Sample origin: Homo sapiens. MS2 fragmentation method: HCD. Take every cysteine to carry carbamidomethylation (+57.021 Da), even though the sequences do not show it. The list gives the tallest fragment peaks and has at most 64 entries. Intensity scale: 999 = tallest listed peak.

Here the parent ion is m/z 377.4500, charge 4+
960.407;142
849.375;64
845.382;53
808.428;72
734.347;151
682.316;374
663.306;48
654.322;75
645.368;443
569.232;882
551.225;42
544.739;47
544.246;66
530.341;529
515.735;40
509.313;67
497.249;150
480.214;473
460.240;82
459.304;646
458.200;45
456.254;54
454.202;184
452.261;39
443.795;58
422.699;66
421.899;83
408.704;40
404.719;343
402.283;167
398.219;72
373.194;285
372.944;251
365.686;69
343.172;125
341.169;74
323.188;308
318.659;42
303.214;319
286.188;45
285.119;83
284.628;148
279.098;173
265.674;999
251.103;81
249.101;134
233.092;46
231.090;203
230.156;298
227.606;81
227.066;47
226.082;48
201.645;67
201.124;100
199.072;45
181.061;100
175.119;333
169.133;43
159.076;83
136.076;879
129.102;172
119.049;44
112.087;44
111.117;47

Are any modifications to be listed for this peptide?
No modification to report.

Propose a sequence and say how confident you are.
#1 QDARDLYDAGVKR [strong, 90%]

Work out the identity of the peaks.
immonium R-NH3 at 112.087 | immonium Y at 136.076 | y1 at 175.119 | y3++ at 201.645 | b2-H2O at 226.082 | b2-NH3 at 227.066 | b4-NH3++ at 227.606 | y4++ at 230.156 | int YD-CO at 251.103 | y5++ at 265.674 | int YD at 279.098 | b5-H2O++ at 284.628 | b5-NH3++ at 285.119 | y2-NH3 at 286.188 | y2 at 303.214 | y6++ at 323.188 | b6-H2O++ at 341.169 | int DAR at 343.172 | precursor-H2O++++ at 372.944 | precursor-NH3++++ at 373.194 | y10+++ at 398.219 | y3 at 402.283 | y7++ at 404.719 | y11+++ at 421.899 | b7-H2O++ at 422.699 | b4-NH3 at 454.202 | int ARDL at 456.254 | int DARD at 458.200 | y4 at 459.304 | y12+++ at 460.240 | b8-H2O++ at 480.214 | b9-H2O++ at 515.735 | y5 at 530.341 | b10-H2O++ at 544.246 | b10-NH3++ at 544.739 | b5-NH3 at 569.232 | y6 at 645.368 | b6-NH3 at 682.316 | y7 at 808.428 | b7-NH3 at 845.382 | b8-NH3 at 960.407

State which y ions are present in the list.
y1, y2, y3, y4, y5, y6, y7, y10, y11 and y12.

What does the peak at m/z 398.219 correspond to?
At m/z 398.219: y10+++, corresponding to the last 10 residues (RDLYDAGVKR), charge 3+.

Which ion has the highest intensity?
That's y5++ at m/z 265.674, in other words the last 5 residues (AGVKR), charge 2+.